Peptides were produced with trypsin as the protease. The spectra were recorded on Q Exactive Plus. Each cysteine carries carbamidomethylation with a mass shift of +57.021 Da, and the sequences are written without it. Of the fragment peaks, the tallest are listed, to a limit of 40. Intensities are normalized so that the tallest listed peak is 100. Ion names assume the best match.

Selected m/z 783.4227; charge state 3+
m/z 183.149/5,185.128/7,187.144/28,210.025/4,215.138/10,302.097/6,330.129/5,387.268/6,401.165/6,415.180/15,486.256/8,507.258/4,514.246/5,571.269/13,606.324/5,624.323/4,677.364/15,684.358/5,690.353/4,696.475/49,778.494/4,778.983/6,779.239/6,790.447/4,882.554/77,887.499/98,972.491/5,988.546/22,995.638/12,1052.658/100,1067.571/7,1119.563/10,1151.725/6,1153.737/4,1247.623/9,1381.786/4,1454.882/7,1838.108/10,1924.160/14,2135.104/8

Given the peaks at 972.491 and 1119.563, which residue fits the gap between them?
The separation is 147.072, consistent with phenylalanine (F) at residue mass 147.068.

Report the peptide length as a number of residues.
Peptide length = 21 residues.

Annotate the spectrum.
[(507.26, "y4"), (606.32, "y5"), (677.36, "y6"), (790.45, "y7"), (887.50, "y8"), (988.55, "y9"), (1067.57, "y19++"), (215.14, "b2"), (972.49, "b9"), (1119.56, "b10"), (1247.62, "b11"), (187.14, "a2"), (486.26, "internal LEDK")]

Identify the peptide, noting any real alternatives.
TLNSLEDKAFQLTPIAVQMTK (confidence 99%)

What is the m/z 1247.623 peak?
What appears at m/z 1247.623 is b11, namely the first 11 residues (TLNSLEDKAFQ), charge 1+.

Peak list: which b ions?
b2, b9, b10 and b11.

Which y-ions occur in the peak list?
y4, y5, y6, y7, y8, y9 and y19.